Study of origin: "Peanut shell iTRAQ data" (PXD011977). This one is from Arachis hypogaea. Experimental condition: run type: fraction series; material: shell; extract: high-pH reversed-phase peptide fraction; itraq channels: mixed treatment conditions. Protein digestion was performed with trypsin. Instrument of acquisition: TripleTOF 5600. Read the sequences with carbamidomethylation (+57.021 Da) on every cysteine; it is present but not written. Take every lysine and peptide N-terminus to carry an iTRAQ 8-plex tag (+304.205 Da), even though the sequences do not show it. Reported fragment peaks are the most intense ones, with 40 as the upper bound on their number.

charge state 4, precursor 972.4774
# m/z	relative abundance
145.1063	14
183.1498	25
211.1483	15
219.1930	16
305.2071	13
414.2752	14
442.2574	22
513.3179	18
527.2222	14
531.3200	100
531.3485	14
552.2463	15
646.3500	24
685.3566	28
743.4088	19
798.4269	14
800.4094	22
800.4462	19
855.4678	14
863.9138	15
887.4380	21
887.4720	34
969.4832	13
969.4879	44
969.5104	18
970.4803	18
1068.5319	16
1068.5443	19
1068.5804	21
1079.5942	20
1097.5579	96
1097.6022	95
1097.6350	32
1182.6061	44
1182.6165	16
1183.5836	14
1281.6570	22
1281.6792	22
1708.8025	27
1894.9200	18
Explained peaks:
- 531.3200: y5
- 646.3500: y6
- 743.4088: y7
- 887.4720: y9
- 1097.6022: y11
- 513.3179: b2
- 685.3566: b4
- 798.4269: b5
- 855.4678: b6
- 969.5104: b7
- 1068.5804: b8
- 1182.6165: b9
- 1281.6792: b10
- 863.9138: b15^2+
- 1079.5942: y11-18
- 1708.8025: b15-18
- 1894.9200: b17-18
- 414.2752: a1
Peptide matches:
1. HAGDLGNVNVGDDGTVSFSISDSQIPLSGPN[Deamidated]SIVGR	good, 90%
Modified residues: deamidation on N31
Molecular formula: C158[13C]7H264N47[15N]O60
Neutral mass: 3885.880 Da